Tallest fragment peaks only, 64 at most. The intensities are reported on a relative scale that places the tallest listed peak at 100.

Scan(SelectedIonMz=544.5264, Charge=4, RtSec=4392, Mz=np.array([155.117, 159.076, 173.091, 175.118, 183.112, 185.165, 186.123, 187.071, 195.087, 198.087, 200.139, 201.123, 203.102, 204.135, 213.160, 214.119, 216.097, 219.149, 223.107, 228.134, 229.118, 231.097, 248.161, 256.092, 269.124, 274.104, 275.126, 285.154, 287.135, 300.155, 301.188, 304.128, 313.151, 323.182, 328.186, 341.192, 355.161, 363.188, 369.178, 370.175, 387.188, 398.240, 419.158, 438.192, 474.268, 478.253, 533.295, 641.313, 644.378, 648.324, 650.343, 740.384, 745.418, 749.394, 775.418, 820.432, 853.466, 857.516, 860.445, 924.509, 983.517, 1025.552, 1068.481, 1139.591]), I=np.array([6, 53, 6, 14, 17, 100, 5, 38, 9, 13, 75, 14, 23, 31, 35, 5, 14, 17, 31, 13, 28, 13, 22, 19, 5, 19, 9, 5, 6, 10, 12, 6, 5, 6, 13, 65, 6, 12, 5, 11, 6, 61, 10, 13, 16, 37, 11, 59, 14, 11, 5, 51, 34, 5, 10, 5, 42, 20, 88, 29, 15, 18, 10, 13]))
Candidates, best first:
* VLDASYGTGTANTALVYHHGK [99%]
Precursor error: +0.4 ppm
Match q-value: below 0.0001
Source protein: carotenoid 9,10-dioxygenase (LOC100789210, I1M0X0)
Taxon: Glycine max
Observed mass: 2174.076 Da
Order not fixed by the main ion series: V1-L2, A4-A11, G20-K21
Peaks accounted for:
m/z 185.17: a2
m/z 186.12: y2-H2O
m/z 198.09: internal GTG-H2O
m/z 204.14: y2
m/z 213.16: b2
m/z 216.10: internal GTG
m/z 256.09: internal DAS-H2O
m/z 269.12: internal TAN-H2O
m/z 274.10: internal DAS
m/z 287.14: internal TAN
m/z 300.16: internal LDA
m/z 323.18: y3-H2O
m/z 328.19: b3
m/z 341.19: y3
m/z 387.19: internal LDAS
m/z 438.19: internal YHH
m/z 478.25: y4
m/z 641.31: y5
m/z 740.38: y6
m/z 853.47: y7
m/z 924.51: y8
m/z 1025.55: y9
m/z 1139.59: y10
Probable second peptide in the scan: AALGIHDAAYDAVDTK [z=3] - y2 248.16, y3 363.19, y5 533.30, y6 648.32, b8 749.39, b9 820.43, y10 1068.48

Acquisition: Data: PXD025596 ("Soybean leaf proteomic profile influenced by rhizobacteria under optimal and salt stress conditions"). The analysed material came from Glycine max. Recorded for this sample: material: leaf; setting: growth chamber, vermiculite; time: 28 days after planting. The sample was digested using trypsin. The measurements were made on Q Exactive HF.